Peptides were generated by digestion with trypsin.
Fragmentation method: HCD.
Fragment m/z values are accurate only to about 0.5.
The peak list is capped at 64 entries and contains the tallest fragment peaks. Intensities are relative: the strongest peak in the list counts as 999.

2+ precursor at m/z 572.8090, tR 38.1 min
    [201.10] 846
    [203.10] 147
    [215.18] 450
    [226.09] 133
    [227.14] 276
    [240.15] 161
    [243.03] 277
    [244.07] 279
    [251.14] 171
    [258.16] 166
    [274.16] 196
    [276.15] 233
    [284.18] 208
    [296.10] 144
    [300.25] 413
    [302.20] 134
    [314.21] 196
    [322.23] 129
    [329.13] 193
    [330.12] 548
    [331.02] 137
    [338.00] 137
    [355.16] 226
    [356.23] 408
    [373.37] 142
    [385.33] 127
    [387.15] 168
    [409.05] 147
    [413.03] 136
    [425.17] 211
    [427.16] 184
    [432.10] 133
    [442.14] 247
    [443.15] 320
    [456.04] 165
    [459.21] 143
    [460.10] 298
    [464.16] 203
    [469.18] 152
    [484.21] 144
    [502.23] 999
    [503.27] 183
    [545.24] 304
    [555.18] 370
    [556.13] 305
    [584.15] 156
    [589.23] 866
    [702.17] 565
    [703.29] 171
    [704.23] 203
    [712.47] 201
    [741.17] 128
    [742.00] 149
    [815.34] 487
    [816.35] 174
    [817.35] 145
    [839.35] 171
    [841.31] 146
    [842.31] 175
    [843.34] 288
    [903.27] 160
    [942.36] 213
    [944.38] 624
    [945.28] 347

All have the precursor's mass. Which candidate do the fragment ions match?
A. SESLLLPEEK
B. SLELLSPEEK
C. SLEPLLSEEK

B: SLELLSPEEK.

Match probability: 0.99
Annotation:
ion	m/z
y4	502.23
y5	589.23
b2	201.10
y8	944.38
y6	702.17
b3	330.12
y7	815.34
y8 iso1	945.28
b4	443.15
y2	276.15
b4-H2O	425.17
y4 iso1	503.27
y7 iso1	816.35
y6 iso1	703.29
y3-H2O	387.15
y4-H2O	484.21
a3	302.20